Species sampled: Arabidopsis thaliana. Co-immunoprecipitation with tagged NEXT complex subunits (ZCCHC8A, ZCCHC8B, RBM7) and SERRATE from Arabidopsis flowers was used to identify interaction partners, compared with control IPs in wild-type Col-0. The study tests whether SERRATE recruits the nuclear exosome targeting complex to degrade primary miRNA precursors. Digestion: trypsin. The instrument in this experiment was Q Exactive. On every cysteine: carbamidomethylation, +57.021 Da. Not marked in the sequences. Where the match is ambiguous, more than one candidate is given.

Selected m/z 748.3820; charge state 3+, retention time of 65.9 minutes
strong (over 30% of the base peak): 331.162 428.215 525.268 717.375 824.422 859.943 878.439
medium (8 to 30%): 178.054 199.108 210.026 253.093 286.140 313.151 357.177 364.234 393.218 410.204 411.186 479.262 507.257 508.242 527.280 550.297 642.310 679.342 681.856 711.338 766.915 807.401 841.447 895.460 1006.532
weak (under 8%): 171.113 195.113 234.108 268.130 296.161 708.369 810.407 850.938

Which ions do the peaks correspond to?
234.108 y(2) +TN, 331.162 y(3) +P, 428.215 y(4) +P, 525.268 y(5) +P, 711.338 y(7) +DA, 810.407 y(8) +V, 364.234 b(3) +LIH, 479.262 b(4) +D, 550.297 b(5) +A, 679.342 b(6) +E, 807.401 b(7) +Q, 878.439 b(8) +A, 1006.532 b(9) +K, 681.856 b(13)++, 717.375 b(14)++ +A, 766.915 b(15)++ +V, 824.422 b(16)++ +D, 859.943 b(17)++ +A, 313.151 y(3)-H2O, 410.204 y(4)-H2O, 411.186 y(4)-NH3, 507.257 y(5)-H2O, 508.242 y(5)-NH3, 708.369 b(14)-H2O++, 850.938 b(17)-H2O++, 171.113 AV internal, 195.113 PP internal, 199.108 PT internal, 253.093 HD internal, 268.130 PST-H2O internal, 286.140 PST internal, 296.161 PPT internal, 357.177 PSTA internal, 527.280 PSTAAV internal

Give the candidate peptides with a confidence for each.
LIHDAEQAKPSTAAVDAPPPTN
Match probability: 99%
Alternatives: none found